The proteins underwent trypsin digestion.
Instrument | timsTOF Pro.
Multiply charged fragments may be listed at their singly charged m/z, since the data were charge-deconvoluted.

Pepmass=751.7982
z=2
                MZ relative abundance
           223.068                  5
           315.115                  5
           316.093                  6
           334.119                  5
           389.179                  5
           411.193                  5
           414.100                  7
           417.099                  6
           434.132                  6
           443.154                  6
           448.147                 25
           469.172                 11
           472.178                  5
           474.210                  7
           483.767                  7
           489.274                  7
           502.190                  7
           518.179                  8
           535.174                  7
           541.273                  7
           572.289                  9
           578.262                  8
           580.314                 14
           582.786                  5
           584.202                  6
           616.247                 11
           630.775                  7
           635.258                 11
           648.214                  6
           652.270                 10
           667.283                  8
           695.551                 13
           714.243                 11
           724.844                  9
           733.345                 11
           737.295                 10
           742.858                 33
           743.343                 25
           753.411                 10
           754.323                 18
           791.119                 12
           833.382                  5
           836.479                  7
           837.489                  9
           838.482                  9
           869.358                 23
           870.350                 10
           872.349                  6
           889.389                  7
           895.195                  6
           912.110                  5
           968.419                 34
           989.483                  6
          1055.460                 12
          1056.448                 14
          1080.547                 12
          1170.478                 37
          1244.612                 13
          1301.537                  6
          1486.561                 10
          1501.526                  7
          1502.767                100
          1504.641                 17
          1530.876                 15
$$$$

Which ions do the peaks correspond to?
315.115 = b3-H2O; 316.093 = b3-NH3; 448.147 = b4; 535.174 = b5; 616.247 = b6-H2O; 667.283 = y5; 737.295 = y6-NH3; 754.323 = y6; 869.358 = y7; 968.419 = y8; 1055.460 = y9; 1170.478 = y10; 1301.537 = y11

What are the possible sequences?
NSMDSVDSC(+57.02)C(+57.02)SLK
Posterior probability: 99%

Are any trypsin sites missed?
No, none.